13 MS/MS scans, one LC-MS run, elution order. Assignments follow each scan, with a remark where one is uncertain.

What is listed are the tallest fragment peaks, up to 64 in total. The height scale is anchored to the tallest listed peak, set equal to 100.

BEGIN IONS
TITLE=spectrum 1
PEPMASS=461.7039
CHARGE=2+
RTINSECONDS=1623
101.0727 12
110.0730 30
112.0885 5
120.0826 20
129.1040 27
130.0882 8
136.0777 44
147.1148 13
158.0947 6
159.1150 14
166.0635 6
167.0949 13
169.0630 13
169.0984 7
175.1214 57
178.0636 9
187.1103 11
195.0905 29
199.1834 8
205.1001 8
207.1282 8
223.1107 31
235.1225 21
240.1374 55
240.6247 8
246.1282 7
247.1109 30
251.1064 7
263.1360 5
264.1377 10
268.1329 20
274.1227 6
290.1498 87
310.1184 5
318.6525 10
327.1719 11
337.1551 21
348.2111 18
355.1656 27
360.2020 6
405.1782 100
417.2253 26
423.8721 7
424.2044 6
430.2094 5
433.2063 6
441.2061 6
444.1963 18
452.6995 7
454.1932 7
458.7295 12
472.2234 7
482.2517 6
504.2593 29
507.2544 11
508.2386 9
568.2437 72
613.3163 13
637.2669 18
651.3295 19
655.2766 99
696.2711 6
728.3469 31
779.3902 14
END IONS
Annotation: 175.1214: y1; 290.1498: y2; 405.1782: y3; 568.2437: y4; 655.2766: y5; 169.0630: b2; 268.1329: b3; 355.1656: b4; 158.0947: y1-NH3; 637.2669: y5-H2O; 337.1551: b4-H2O; 240.1374: a3; 327.1719: a4; 452.6995: p-H2O++; 159.1150: int VS-CO; 169.0984: int VS-H2O; 187.1103: int VS; 223.1107: int SY-CO; 251.1064: int SY; 112.0885: immonium R-NH3; 136.0777: immonium Y
Candidate sequences:
1. (pyro)-EGVSYDDR (prob. 75%)
Observed mass: 921.393 Da

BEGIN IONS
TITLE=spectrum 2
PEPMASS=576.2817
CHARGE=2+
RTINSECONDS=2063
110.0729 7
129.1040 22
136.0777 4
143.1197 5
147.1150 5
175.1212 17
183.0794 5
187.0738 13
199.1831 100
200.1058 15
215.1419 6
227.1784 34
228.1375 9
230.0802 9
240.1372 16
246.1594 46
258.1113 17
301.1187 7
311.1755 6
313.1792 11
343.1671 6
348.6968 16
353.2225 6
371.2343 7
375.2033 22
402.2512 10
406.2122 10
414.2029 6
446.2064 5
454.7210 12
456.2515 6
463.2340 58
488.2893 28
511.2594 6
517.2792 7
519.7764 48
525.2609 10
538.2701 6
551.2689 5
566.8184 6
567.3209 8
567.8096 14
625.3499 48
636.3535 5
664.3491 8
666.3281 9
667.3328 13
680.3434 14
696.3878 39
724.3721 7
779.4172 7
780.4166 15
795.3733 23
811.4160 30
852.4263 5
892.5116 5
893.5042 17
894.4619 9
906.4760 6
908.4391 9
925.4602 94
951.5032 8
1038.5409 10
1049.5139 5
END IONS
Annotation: 175.1212: y1; 402.2512: y3; 517.2792: y4; 680.3434: y5; 795.3733: y6; 187.0738: b2; 258.1113: b3; 136.0777: immonium Y
Candidate sequences:
1. ADAVDYN(deam)NLR (prob. 90%)
Modified residues: deamidation on N7
Elemental formula: C48H74N14O19
Observed mass: 1150.549 Da

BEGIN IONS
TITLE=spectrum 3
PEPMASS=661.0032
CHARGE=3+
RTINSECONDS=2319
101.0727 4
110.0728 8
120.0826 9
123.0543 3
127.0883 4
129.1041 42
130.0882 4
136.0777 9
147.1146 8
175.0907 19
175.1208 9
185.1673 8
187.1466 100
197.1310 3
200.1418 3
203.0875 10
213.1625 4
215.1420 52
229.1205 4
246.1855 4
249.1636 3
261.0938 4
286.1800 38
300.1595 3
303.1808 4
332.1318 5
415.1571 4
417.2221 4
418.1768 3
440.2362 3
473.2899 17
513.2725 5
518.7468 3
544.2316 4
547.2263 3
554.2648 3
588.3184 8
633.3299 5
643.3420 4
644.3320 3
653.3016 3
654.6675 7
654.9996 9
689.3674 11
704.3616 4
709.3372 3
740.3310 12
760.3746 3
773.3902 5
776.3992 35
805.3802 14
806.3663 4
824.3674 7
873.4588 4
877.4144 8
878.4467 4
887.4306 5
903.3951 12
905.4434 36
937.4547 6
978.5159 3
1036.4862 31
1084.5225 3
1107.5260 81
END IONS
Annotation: 175.1208: y1; 709.3372: y6; 824.3674: y7; 937.4547: y8; 1084.5225: y9; 805.3802: y13++; 773.3902: y13-CH4SO++; 513.2725: b8-H2O++; 215.1420: a2; 654.6675: p-H2O+++; 101.0727: immonium Q; 110.0728: immonium H; 120.0826: immonium F; 136.0777: immonium Y; 654.9996: p-H2O+++ iso1
Candidate sequences:
1. ELKPYQHFIDQM(ox)TSAR via the M+1 peak (prob. 80%)
Observed mass: 1979.988 Da (M+1 peak)

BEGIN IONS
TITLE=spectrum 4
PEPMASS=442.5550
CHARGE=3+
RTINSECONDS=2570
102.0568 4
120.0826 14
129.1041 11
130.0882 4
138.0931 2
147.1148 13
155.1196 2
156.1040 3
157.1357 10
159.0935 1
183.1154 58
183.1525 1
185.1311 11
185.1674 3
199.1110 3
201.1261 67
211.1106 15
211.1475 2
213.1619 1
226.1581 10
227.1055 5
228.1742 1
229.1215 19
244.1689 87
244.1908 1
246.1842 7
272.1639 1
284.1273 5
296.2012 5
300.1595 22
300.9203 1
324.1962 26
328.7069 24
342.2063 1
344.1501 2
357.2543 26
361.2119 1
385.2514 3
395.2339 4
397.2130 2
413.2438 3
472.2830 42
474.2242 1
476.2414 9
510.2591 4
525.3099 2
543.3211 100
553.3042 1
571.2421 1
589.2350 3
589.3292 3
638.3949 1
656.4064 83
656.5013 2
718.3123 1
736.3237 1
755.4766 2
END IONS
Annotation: 147.1148: y1; 246.1842: y2; 361.2119: y3; 476.2414: y4; 589.3292: y5; 474.2242: b4; 736.3237: b6; 129.1041: y1-H2O; 130.0882: y1-NH3; 228.1742: y2-H2O; 227.1055: b2-NH3; 571.2421: b5-H2O; 718.3123: b6-H2O; 102.0568: immonium E; 120.0826: immonium F
Candidate sequences:
1. DKTEDFIDDVK via the M+1 peak (prob. 90%)
Modified residues: none
Elemental formula: C57H89N13O23
Observed mass: 1324.643 Da (M+1 peak)

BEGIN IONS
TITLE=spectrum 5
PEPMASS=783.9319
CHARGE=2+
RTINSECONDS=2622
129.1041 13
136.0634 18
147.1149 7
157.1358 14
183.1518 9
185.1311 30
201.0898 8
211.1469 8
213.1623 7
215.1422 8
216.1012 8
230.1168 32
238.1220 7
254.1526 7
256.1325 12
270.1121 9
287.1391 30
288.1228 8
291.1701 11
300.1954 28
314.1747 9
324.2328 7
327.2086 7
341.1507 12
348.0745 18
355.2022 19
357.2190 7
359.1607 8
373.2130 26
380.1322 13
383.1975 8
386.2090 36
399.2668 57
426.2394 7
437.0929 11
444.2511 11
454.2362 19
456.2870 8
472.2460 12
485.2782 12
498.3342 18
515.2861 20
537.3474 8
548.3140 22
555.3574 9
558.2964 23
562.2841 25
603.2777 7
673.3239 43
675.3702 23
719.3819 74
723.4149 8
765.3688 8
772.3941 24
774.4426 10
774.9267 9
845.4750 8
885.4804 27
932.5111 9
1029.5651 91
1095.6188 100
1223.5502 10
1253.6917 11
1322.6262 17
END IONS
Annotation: 147.1149: y1; 373.2130: y3; 558.2964: y5; 673.3239: y6; 772.3941: y7; 885.4804: y8; 1095.6188: y10; 548.3140: y10++; 1253.6917: y12; 185.1311: b2; 314.1747: b3; 472.2460: b5; 129.1041: y1-H2O; 355.2022: y3-H2O; 454.2362: b5-H2O; 157.1358: a2; 444.2511: a5; 774.9267: p-H2O++; 238.1220: int GTP-H2O; 256.1325: int GTP; 270.1121: int EGT-H2O; 288.1228: int EGT; 324.2328: int PIL; 359.1607: int AEGT
Candidate sequences:
1. LAEGTPILVN(deam)GQPEK (prob. 99%)
Modified residues: deamidation on N10
Elemental formula: C69H115N17O24
Observed mass: 1565.849 Da

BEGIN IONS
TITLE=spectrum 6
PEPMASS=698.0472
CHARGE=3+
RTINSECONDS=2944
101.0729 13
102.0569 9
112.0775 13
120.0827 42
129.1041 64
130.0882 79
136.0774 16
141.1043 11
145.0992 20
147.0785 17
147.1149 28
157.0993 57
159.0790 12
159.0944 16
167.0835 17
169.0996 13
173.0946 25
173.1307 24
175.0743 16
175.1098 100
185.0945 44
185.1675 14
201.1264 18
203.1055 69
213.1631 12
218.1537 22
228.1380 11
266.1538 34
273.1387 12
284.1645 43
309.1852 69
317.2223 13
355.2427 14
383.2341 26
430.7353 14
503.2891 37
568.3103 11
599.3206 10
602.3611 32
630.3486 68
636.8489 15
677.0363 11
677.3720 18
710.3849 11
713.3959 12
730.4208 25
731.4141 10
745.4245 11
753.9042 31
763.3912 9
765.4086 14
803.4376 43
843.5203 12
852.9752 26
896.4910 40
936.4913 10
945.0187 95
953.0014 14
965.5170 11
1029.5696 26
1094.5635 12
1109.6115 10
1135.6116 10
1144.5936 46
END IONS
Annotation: 147.1149: y1; 218.1537: y2; 317.2223: y3; 503.2891: y5; 602.3611: y6; 730.4208: y7; 1029.5696: y10; 1144.5936: y11; 636.8489: y12++; 710.3849: y13++; 753.9042: y14++; 803.4376: y15++; 852.9752: y16++; 896.4910: y17++; 945.0187: y18++; 630.3486: y18+++; 203.1055: b2; 129.1041: y1-H2O; 130.0882: y1-NH3; 201.1264: y2-NH3; 713.3959: y7-NH3; 185.0945: b2-H2O; 175.1098: a2; 157.0993: int VG; 228.1380: int QV; 266.1538: int PSV-H2O; 284.1645: int PSV; 383.2341: int PSVV; 101.0729: immonium Q; 102.0569: immonium E; 120.0827: immonium F
Candidate sequences:
1. TTPSVVSFKN(deam)GEIQVGEVAK via the M+1 peak (prob. 90%)
Modified residues: deamidation on N10
Elemental formula: C92H151N23O32
Observed mass: 2091.120 Da (M+1 peak)

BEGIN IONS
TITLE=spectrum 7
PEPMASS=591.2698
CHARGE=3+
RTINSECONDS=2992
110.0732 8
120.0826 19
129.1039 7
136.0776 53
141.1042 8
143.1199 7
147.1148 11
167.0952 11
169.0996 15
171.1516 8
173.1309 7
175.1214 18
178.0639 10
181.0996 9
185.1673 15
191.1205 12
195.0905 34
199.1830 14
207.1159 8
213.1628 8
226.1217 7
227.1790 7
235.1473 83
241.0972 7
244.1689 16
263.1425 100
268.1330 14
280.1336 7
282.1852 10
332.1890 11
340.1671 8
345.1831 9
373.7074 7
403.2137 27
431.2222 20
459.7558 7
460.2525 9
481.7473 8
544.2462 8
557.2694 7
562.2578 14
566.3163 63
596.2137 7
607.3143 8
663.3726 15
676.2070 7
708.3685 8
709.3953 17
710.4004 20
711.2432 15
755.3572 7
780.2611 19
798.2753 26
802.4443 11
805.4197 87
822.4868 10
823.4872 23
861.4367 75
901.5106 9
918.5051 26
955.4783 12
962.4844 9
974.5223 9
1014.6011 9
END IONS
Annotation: 175.1214: y1; 566.3163: y4; 663.3726: y5; 332.1890: y5++; 373.7074: y6++; 861.4367: y7; 431.2222: y7++; 974.5223: y8; 195.0905: b2; 241.0972: b5++; 596.2137: b6; 711.2432: b7; 798.2753: b8; 780.2611: b8-H2O; 167.0952: a2; 110.0732: immonium H; 120.0826: immonium F
Candidate sequences:
1. GHGNDDDSLDT(-h2o)PPFFR (prob. 75%)
2. GHGNDDDSLD(-h2o)TPPFFR (prob. 15%)
The peaks do not settle the modification site.
Observed mass: 1770.788 Da

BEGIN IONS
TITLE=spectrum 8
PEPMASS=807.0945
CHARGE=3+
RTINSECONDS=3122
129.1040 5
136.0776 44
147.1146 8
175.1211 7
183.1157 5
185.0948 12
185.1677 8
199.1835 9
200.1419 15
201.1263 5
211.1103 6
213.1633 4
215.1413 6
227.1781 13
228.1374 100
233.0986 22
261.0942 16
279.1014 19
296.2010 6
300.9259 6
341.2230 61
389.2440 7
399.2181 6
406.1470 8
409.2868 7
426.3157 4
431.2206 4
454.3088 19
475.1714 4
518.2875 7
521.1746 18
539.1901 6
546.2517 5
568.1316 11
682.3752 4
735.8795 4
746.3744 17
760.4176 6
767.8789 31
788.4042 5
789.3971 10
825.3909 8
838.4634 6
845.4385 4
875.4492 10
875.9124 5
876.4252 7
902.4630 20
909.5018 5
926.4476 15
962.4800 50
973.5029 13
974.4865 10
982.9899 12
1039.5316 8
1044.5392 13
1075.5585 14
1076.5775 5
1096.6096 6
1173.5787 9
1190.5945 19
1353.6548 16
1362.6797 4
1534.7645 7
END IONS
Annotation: 175.1211: y1; 399.2181: y3; 546.2517: y4; 746.3744: y6; 845.4385: y7; 902.4630: y8; 973.5029: y9; 1044.5392: y10; 1173.5787: y11; 1534.7645: y14; 767.8789: y14++; 825.3909: y15++; 875.9124: y16++; 926.4476: y17++; 982.9899: y18++; 1039.5316: y19++; 228.1374: b2; 341.2230: b3; 454.3088: b4; 682.3752: y6-CH4SO; 838.4634: y8-CH4SO; 909.5018: y9-CH4SO; 735.8795: y14-CH4SO++; 211.1103: b2-NH3; 200.1419: a2; 426.3157: a4; 183.1157: int VT-H2O; 199.1835: int II-CO; 201.1263: int VT; 215.1413: int LT; 227.1781: int II; 431.2206: int LTTD; 136.0776: immonium Y
Candidate sequences:
1. INIILTTDPTYEAAGVTVM(ox)HSR via the M+1 peak (prob. 99%)
Modified residues: oxidation on M19
Elemental formula: C105H172N28O35S
Observed mass: 2418.262 Da (M+1 peak)

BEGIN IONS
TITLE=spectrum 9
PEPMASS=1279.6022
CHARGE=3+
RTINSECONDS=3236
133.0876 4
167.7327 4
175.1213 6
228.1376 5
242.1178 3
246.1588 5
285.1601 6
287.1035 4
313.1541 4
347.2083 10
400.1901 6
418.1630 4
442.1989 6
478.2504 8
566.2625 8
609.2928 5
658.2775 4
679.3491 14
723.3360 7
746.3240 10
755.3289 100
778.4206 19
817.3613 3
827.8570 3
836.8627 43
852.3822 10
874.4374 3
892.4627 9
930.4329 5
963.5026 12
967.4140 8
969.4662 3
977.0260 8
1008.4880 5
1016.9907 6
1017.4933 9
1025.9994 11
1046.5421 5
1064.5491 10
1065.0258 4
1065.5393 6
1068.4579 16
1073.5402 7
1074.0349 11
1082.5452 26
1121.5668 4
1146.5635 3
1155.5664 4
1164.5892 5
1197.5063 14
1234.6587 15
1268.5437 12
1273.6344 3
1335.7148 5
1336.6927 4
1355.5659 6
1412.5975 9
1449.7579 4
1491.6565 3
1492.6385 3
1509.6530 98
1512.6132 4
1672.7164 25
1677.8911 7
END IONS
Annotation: 175.1213: y1; 246.1588: y2; 347.2083: y3; 478.2504: y4; 609.2928: y5; 723.3360: y6; 852.3822: y7; 967.4140: y8; 1068.4579: y9; 1197.5063: y10; 1268.5437: y11; 1355.5659: y12; 1412.5975: y13; 1509.6530: y14; 755.3289: y14++; 1672.7164: y15; 836.8627: y15++; 566.2625: b5; 679.3491: b6; 778.4206: b7; 892.4627: b8; 963.5026: b9; 1064.5491: b10; 1121.5668: b11; 1234.6587: b12; 1335.7148: b13; 1449.7579: b14; 1025.9994: b20++; 1082.5452: b21++; 746.3240: y14-H2O++; 827.8570: y15-H2O++; 1046.5421: b10-H2O; 1016.9907: b20-H2O++; 1017.4933: b20-NH3++; 1073.5402: b21-H2O++; 1074.0349: b21-NH3++; 1155.5664: b22-NH3++; 228.1376: int NI; 242.1178: int PGS; 285.1601: int VNA; 287.1035: int N(deam)GN; 313.1541: int PGSA; 400.1901: int LN(deam)GN; 418.1630: int TNSD; 442.1989: int PGSAE
Candidate sequences:
1. AEDIHLVNATGLTNSDLN(deam)GNIYPGSAETDENMMTAR via the M+1 peak (prob. 80%)
2. AEDIHLVNATGLTNSDLNGN(deam)IYPGSAETDENMMTAR via the M+1 peak (prob. 5%)
Observed mass: 3835.785 Da (M+1 peak)

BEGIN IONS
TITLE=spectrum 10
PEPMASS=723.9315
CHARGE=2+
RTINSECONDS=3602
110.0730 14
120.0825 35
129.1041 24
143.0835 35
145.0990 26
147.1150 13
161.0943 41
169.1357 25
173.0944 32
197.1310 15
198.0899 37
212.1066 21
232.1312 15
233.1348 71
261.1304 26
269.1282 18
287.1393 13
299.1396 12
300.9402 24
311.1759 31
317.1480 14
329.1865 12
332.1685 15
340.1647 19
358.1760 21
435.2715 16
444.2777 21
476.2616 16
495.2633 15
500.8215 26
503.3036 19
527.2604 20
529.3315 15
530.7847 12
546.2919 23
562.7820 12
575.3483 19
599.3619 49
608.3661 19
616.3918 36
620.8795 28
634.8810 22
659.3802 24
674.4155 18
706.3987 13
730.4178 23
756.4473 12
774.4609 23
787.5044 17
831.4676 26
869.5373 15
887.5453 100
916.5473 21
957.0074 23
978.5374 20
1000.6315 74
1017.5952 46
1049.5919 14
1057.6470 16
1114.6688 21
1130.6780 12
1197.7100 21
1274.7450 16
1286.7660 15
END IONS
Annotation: 161.0943: y2; 232.1312: y3; 831.4676: y10; 503.3036: b5; 616.3918: b6; 774.4609: b8; 887.5453: b9; 444.2777: b9++; 1000.6315: b10; 500.8215: b10++; 1057.6470: b11; 529.3315: b11++; 1114.6688: b12; 608.3661: b13++; 1286.7660: b14; 143.0835: y2-H2O; 599.3619: b6-NH3; 756.4473: b8-H2O; 869.5373: b9-H2O; 435.2715: b9-H2O++; 1197.7100: b13-H2O; 634.8810: b14-H2O++; 145.0990: int TA-CO; 173.0944: int TA; 287.1393: int GGTA; 329.1865: int IGGT; 120.0825: immonium F
Candidate sequences:
1. KGGFLLGTIIGGTAAA (prob. 98%)
Modified residues: none
Elemental formula: C66H111N17O19
Observed mass: 1445.848 Da

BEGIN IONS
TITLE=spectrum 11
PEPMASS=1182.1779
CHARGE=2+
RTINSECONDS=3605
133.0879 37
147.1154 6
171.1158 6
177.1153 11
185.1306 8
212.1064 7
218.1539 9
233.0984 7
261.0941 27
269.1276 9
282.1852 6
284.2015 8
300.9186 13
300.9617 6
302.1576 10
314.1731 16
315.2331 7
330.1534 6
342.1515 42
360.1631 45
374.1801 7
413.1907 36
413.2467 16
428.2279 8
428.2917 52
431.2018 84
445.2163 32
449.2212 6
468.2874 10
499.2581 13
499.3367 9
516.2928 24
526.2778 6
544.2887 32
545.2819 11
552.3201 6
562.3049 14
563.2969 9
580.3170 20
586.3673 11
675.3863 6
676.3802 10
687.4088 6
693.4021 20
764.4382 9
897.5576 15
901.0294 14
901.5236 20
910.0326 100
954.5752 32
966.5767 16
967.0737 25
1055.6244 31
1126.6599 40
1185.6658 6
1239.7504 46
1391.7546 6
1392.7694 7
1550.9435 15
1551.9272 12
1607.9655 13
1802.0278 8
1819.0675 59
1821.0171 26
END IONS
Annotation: 147.1154: y1; 218.1539: y2; 428.2917: y4; 499.3367: y5; 586.3673: y6; 687.4088: y7; 897.5576: y9; 954.5752: y10; 1055.6244: y11; 1126.6599: y12; 1239.7504: y13; 1550.9435: y16; 1607.9655: y17; 1819.0675: y19; 910.0326: y19++; 966.5767: y20++; 261.0941: b2; 360.1631: b3; 431.2018: b4; 544.2887: b5; 1802.0278: y19-NH3; 901.0294: y19-H2O++; 901.5236: y19-NH3++; 342.1515: b3-H2O; 413.1907: b4-H2O; 526.2778: b5-H2O; 1391.7546: b14-NH3; 233.0984: a2; 516.2928: a5; 171.1158: int VA; 185.1306: int AL; 212.1064: int PN; 269.1276: int PNG; 282.1852: int ALP; 284.2015: int VAL; 302.1576: int MVA; 580.3170: int PNGPTI; 967.0737: y20++ iso1; 1392.7694: b14-NH3 iso1
Candidate sequences:
1. EMVALPNGPTIIATGPLTSAPLAK via the M+1 peak (prob. 99%)
Modified residues: none
Elemental formula: C106H180N26O32S
Observed mass: 2362.341 Da (M+1 peak)

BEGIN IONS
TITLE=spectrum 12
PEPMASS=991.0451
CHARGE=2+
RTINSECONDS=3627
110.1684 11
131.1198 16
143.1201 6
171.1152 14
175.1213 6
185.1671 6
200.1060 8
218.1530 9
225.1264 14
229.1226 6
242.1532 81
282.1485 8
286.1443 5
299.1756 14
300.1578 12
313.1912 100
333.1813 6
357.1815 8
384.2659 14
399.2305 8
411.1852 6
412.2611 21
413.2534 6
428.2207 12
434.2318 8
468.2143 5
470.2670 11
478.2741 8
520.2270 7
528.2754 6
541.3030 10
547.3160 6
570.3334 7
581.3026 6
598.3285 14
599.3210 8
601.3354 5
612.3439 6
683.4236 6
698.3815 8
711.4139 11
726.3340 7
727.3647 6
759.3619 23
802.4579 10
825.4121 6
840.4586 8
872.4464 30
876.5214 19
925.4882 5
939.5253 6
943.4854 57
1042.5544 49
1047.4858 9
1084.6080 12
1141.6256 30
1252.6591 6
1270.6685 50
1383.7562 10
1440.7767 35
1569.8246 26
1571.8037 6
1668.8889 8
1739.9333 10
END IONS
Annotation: 218.1530: y2; 333.1813: y3; 434.2318: y4; 547.3160: y5; 759.3619: y7; 872.4464: y8; 943.4854: y9; 1042.5544: y10; 1141.6256: y11; 1270.6685: y12; 1383.7562: y13; 1440.7767: y14; 1569.8246: y15; 1668.8889: y16; 1739.9333: y17; 242.1532: b2; 313.1912: b3; 412.2611: b4; 541.3030: b5; 598.3285: b6; 711.4139: b7; 840.4586: b8; 939.5253: b9; 1252.6591: y12-H2O; 925.4882: y18-H2O++; 225.1264: b2-NH3; 581.3026: b6-NH3; 384.2659: a4; 570.3334: a6; 143.1201: int AV-CO; 171.1152: int AV; 200.1060: int QA; 229.1226: int VE; 282.1485: int AIN(-nh3); 286.1443: int VEG; 299.1756: int QAV; 300.1578: int AVE; 357.1815: int AVEG; 399.2305: int VEGI; 428.2207: int QAVE
Candidate sequences:
1. IQAVEGIEVVAIN(-nh3)DLTDAK (prob. 75%)
Observed mass: 1980.076 Da

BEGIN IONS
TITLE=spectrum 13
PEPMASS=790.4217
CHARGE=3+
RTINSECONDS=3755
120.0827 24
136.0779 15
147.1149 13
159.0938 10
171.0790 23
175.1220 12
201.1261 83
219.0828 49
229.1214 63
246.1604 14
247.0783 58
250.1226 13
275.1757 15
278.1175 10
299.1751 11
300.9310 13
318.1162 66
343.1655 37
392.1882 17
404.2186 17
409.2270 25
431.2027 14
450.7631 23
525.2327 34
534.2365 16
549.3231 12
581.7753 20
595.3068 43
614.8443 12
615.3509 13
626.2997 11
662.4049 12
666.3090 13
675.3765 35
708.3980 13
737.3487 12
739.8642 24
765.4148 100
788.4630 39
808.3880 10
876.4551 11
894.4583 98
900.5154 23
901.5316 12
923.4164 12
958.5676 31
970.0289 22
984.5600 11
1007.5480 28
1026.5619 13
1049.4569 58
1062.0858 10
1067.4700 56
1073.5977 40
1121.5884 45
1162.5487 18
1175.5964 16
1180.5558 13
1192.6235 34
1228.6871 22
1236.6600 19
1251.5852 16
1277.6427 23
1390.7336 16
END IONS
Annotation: 147.1149: y1; 900.5154: y8; 450.7631: y8++; 1277.6427: y11; 1390.7336: y12; 970.0289: y17++; 1026.5619: y18++; 1062.0858: y19++; 708.3980: y19+++; 247.0783: b2; 318.1162: b3; 431.2027: b4; 201.1261: y2-NH3; 876.4551: y15-NH3++; 595.3068: b11-H2O++; 219.0828: a2; 299.1751: int VAQ; 120.0827: immonium F
Candidate sequences:
1. DMAIVAQHLLN(deam)DFPEIIETAK (prob. 80%)
Observed mass: 2368.243 Da

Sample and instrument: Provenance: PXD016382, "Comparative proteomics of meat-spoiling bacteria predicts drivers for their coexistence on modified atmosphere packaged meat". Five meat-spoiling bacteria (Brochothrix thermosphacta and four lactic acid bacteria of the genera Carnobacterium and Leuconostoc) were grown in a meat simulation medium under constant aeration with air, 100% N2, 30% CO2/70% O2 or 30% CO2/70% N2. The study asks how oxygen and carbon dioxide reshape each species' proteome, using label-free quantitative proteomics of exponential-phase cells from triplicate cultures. The sample: material: bacterial cells; medium: meat simulation medium; time: exponential growth phase. The proteins had been digested by trypsin. Peptides were fragmented with HCD and the spectra were recorded on Q Exactive HF-X.